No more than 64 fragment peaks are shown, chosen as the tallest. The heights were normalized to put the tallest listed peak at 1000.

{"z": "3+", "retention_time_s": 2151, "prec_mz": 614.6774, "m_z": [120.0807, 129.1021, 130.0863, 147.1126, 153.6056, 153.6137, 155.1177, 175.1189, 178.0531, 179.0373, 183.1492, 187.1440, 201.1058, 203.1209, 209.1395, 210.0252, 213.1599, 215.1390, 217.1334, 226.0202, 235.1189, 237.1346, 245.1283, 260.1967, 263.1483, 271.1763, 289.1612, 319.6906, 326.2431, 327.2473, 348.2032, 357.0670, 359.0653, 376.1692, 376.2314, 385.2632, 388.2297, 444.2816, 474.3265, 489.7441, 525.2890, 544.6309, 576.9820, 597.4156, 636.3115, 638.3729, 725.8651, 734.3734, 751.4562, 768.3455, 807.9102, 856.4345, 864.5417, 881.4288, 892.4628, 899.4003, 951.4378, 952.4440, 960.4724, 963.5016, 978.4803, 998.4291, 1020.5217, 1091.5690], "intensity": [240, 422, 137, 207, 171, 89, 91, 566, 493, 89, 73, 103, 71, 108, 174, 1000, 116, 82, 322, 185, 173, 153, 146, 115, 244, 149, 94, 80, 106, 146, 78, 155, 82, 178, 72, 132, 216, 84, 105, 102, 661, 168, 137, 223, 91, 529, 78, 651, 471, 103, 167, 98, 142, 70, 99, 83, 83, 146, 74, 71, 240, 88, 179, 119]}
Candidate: IPHVQGMSQILIHVNR (confidence 0.99)
Mods: none | Bonds covered: 10 of 15 | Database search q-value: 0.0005 | Source protein: KH domain-containing protein 3 (KHDC3L, Q587J8) | Residues: 63-78 | Measured neutral mass: 1841.010 Da | Order taken from the database: V4-Q9
What each peak is: 175.1189 [y1], 289.1612 [y2], 388.2297 [y3], 525.2890 [y4], 263.1483 [y4++], 638.3729 [y5], 319.6906 [y5++], 751.4562 [y6], 376.2314 [y6++], 864.5417 [y7], 544.6309 [y14+++], 576.9820 [y15+++], 348.2032 [b3], 978.4803 [b9], 489.7441 [b9++], 1091.5690 [b10], 960.4724 [b9-H2O], 183.1492 [a2]
Further peaks fit a co-eluting peptide: MPFPVNHGASSEDTLLK/3 at m/z 614.97, with 147.1126 [y1], 260.1967 [y2], 376.1692 [b3], 474.3265 [y4], 892.4628 [y8], 963.5016 [y9], 1020.5217 [y10]

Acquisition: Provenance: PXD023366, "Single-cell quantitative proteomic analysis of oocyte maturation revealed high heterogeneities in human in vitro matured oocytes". Biological source: Homo sapiens. Experimental condition: material: oocyte (single cell); time: metaphase II; treatment: in vivo maturation. Peptides were generated by digestion with trypsin. Spectra were acquired by HCD fragmentation; the instrument was Q Exactive HF.